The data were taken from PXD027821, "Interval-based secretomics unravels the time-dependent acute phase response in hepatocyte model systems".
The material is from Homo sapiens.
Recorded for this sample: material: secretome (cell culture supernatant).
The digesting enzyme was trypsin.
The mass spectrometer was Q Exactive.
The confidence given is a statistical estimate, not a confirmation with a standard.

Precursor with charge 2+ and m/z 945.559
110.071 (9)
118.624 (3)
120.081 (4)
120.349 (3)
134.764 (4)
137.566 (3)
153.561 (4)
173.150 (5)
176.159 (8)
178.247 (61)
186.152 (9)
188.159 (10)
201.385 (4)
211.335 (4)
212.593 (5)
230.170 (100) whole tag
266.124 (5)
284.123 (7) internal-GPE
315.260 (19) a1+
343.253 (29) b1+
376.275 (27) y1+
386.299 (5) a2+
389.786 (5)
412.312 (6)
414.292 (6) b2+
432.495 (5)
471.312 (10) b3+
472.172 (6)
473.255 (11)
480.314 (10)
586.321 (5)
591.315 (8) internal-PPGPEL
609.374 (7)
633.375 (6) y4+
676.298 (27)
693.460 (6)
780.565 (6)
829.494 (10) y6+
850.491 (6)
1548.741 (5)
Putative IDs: {"[+229.1629]-LAGPPGPELPVAGEK[+229.1629]": "fairly high"}
PTMs: a TMT 6/10/11-plex tag on the N-terminus and a TMT 6/10/11-plex tag on K15; Elemental formula: C81[13C]8H146N18[15N]2O24; Theoretical neutral mass: 1889.1028 Da; Intensity explained: 48%; Bonds covered: 6 of 14; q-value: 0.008; Protein: FYVE and coiled-coil domain-containing protein 1 (FYCO1, Q9BQS8); Location: 556-570; Protein's organism: Homo sapiens; Precursor neutral mass: 1889.103 Da